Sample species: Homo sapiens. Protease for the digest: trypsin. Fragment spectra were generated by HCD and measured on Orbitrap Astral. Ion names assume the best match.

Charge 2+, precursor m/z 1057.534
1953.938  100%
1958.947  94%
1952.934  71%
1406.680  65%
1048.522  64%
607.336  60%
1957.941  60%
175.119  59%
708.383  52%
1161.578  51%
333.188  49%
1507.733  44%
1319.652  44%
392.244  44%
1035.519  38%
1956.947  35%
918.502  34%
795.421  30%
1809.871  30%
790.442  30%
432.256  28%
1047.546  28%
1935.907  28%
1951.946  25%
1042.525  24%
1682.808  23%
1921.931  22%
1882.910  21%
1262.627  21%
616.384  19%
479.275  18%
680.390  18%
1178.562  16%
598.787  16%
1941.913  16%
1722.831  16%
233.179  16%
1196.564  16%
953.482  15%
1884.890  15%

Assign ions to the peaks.
175.119: y1; 333.188: y3; 432.256: y4; 616.384: y6; 790.442: y8; 918.502: y9; 1047.546: y10; 1161.578: y11; 1262.627: y12; 1319.652: y13; 1406.680: y14; 1507.733: y15; 1722.831: y17; 392.244: b1; 479.275: b2; 607.336: b3; 708.383: b4; 795.421: b5; 953.482: b7; 1196.564: b9; 1682.808: b14; 1178.562: b9-H2O; 1921.931: b17-H2O; 680.390: a4; 1048.522: prec-H2O++

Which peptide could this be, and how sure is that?
[TMTpro]-SSQTSGTNEQSSAIVSAR
Estimated probability: 99%